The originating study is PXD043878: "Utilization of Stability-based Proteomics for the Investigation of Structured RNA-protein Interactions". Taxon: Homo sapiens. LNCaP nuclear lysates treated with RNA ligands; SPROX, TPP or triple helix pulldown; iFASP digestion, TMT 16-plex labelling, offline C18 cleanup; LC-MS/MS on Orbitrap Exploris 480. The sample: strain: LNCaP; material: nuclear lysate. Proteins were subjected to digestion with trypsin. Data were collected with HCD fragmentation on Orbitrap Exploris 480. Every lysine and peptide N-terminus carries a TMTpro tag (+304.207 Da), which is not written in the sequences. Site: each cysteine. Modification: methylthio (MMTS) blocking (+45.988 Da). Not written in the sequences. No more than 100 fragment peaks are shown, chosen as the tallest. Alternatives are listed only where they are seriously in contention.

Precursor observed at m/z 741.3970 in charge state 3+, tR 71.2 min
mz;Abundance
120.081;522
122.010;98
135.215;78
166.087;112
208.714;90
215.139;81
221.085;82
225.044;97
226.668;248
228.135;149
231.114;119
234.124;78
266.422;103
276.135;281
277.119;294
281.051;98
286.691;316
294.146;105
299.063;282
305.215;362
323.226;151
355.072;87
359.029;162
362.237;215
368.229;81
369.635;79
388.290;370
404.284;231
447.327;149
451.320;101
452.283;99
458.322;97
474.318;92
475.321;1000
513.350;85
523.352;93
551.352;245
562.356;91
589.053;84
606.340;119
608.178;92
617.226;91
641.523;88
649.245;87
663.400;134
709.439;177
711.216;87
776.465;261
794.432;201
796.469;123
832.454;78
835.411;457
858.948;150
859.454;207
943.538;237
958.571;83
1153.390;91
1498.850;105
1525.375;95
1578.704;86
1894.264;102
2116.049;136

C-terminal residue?
F (phenylalanine).

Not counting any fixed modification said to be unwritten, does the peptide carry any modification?
None to report.

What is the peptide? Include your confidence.
GLPFGCTKEEIVQF (near certain, 99%)

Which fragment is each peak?
| m/z | ion |
|---|---|
| 166.087 | y1 |
| 294.146 | y2 |
| 362.237 | b1 |
| 475.321 | b2 |
| 776.465 | b5 |
| 794.432 | b9++ |
| 858.948 | b10++ |
| 276.135 | y2-H2O |
| 277.119 | y2-NH3 |
| 447.327 | a2 |
| 663.400 | internal TKE |
| 120.081 | imm(F) |
| 305.215 | tag ion |
| 859.454 | b10++ 13C |

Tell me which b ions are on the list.
b1, b2, b5, b9 and b10.

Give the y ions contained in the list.
y1 and y2.

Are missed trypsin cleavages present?
Total missed: 1 (after K8).

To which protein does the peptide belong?
Heterogeneous nuclear ribonucleoprotein F (HNRNPF, P52597), residues 117 to 130.